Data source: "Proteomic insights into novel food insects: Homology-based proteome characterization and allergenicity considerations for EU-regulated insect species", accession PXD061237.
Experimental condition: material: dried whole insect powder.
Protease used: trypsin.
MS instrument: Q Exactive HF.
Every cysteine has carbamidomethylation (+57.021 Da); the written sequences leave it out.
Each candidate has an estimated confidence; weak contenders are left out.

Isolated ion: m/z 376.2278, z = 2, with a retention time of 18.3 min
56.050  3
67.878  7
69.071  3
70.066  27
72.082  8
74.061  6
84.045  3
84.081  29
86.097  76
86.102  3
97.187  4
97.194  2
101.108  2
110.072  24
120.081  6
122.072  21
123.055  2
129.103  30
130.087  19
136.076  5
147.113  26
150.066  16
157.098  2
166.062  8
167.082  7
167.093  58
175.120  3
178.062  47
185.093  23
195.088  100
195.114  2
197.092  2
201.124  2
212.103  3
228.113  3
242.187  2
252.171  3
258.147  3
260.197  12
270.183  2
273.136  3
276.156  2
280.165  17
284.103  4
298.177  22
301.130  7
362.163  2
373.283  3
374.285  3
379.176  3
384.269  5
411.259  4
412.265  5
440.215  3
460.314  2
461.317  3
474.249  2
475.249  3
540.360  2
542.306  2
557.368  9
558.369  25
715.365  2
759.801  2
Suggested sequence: HGVPTLK (speculative)
Measured neutral mass: 750.441 Da
Annotation:
195.088,b2
86.097,imm L/I
167.093,a2
129.103,y1-H2O
84.081,imm K-NH3
70.066,imm P
147.113,y1
110.072,imm H
298.177,internal VPT
130.087,y1-NH3
280.165,internal VPT-H2O
260.197,y2
557.368,y5
72.082,imm V
74.061,imm T
411.259,internal VPTL
157.098,internal GV
242.187,y2-H2O
474.249,b5-H2O
270.183,y5-H2O^2
101.108,imm K